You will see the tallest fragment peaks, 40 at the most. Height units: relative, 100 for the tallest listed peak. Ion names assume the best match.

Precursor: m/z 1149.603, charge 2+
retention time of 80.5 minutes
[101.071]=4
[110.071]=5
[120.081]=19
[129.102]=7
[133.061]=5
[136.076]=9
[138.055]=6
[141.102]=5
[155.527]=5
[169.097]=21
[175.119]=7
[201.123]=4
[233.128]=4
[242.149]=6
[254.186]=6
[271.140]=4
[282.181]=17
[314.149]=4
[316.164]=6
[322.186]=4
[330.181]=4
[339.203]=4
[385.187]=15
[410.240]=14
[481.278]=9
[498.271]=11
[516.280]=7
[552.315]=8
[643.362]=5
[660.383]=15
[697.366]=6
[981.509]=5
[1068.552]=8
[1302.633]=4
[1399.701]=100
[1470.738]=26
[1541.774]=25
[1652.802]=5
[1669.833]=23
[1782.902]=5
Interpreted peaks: 175.119 y1 +R | 322.186 y2 +F | 660.383 y5 +PQI | 981.509 y8 +SSF | 1068.552 y9 +S | 1399.701 y12 +PSF | 1470.738 y13 +A | 1541.774 y14 +A | 1669.833 y15 +Q | 1782.902 y16 +I | 201.123 b2 +IS | 516.280 b5 +FPA | 643.362 y5-NH3 | 1652.802 y15-NH3 | 330.181 b3-H2O | 498.271 b5-H2O | 141.102 int PA-CO | 169.097 int PA | 242.149 int IQ | 271.140 int QAA | 282.181 int PAI | 316.164 int FPA | 339.203 int PQI | 410.240 int PAIQ | 481.278 int PAIQA | 552.315 int PAIQAA | 101.071 Imm-Q | 120.081 Imm-F
Interpretation: ISFPAIQAAPSFSSSFPQIFR
Estimated probability: 99%
Alternatives: none
Molecular formula: C109H160N26O29
Explained intensity: 83%
Bonds covered: 11 of 20
Precursor neutral mass: 2297.191 Da
Order not shown by the fragments: I1-S2, F3-A5, P10-F12, S14-F16, P17-I19

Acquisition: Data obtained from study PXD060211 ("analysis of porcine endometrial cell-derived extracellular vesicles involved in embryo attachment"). Organism(s): Sus scrofa domesticus. Conditions of this sample: strain: primary endometrial cells; material: extracellular vesicles from cell culture medium; medium: DMEM without fetal bovine serum. The protein sample was treated with trypsin for digestion. The instrument in this experiment was Q Exactive.